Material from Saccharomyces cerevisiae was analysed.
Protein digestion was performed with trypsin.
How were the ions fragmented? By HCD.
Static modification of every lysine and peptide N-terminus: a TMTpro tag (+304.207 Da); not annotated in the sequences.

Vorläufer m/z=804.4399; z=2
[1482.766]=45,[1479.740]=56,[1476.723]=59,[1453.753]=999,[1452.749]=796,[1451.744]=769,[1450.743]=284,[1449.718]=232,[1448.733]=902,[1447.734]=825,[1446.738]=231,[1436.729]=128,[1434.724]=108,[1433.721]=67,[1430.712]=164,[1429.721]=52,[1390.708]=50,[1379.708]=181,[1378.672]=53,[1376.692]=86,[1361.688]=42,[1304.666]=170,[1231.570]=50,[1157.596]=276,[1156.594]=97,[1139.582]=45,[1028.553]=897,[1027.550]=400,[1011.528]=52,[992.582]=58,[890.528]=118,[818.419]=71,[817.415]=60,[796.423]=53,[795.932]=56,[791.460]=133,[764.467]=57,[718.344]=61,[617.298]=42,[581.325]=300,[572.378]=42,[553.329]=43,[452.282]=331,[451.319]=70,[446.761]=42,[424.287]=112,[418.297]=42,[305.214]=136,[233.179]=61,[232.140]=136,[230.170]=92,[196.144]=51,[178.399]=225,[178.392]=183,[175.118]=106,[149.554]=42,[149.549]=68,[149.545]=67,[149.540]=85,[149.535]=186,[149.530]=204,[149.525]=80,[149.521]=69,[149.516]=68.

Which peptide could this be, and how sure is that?
- FEPIVTQQEGR, 99%

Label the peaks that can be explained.
y9 1027.550 | b1 452.282 | b2 581.325 | y2 232.140 | intact tag 305.214 | b4 791.460 | b5 890.528 | a1 424.287 | y1 175.118 | y10 1156.594 | y6 718.344 | y7 817.415 | a2 553.329 | y5 617.298

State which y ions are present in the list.
y1, y2, y5, y6, y7, y9 and y10.

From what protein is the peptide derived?
Pheromone receptor transcription factor (MCM1, P11746), residues 77 to 87.

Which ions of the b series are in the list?
b1, b2, b4 and b5.